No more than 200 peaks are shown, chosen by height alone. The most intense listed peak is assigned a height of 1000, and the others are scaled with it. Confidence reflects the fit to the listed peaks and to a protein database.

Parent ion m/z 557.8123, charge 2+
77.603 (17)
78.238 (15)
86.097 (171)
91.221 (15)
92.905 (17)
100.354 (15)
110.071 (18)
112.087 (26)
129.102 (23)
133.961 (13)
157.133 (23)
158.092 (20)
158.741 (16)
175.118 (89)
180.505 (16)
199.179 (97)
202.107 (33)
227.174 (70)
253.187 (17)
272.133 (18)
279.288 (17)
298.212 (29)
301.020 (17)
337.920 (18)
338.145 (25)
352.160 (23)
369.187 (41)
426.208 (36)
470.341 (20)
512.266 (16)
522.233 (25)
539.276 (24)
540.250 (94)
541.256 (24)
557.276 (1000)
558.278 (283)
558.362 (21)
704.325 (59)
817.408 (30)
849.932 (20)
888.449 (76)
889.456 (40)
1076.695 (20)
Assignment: IIAITGAQGDR - 90%
PTMs: none; Formula: C47H83N15O16; Monoisotopic mass: 1113.6142 Da; Intensity explained: 27%; Organism: Nitrospira moscoviensis; Observed mass: 1113.610 Da
Peak assignments: y1 = 175.118, y7 = 704.325, y8 = 817.408, y9 = 888.449, b2 = 227.174, b3 = 298.212, y1-NH3 = 158.092, y2-H2O = 272.133, a2 = 199.179, Imm-L/I = 86.097, Imm-R-NH3 = 112.087, y9 13C = 889.456

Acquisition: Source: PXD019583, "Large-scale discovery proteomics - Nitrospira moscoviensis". This sample is of Nitrospira moscoviensis origin. Sample details: run type: fraction series; strain: M-1; genome: NZ_CP011801.1; material: cells; medium: NOB mineral salts medium with nitrite; setting: membrane bioreactor, steady state; extract: soluble protein fraction, high pH reversed-phase fractionated; fraction: high pH fraction 6. Proteolytic enzyme: trypsin. Data were collected on Q Exactive.